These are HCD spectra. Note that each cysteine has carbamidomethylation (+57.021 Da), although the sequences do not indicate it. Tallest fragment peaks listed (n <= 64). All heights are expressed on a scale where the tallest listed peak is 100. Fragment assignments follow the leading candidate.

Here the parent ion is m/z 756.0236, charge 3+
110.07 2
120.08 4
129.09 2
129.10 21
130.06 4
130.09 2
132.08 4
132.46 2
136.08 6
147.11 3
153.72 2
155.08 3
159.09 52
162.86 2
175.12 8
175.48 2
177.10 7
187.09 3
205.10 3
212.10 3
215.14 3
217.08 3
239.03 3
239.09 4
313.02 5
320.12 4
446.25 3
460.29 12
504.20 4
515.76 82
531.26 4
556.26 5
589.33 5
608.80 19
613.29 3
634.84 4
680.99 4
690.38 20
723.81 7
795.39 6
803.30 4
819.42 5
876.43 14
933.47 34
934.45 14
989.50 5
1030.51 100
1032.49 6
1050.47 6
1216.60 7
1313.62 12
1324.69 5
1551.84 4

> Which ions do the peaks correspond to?
y10 at 1030.51; y10 2+ at 515.76; Imm-W at 159.09; y9 at 933.47; y6 at 690.38; y11 2+ at 608.80; y8 at 876.43; y4 at 460.29; y1 at 175.12; a2 at 177.10; y11 at 1216.60; b11 at 1050.47; y7 at 819.42; y5 at 589.33; b3 at 320.12; Imm-F at 120.08; b2-H2O at 187.09; int PGG at 212.10; b2 at 205.10; int DT at 217.08; int LT at 215.14; int PG at 155.08

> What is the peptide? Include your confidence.
GFDTDGLSSAVWPGGETEALTR [99%]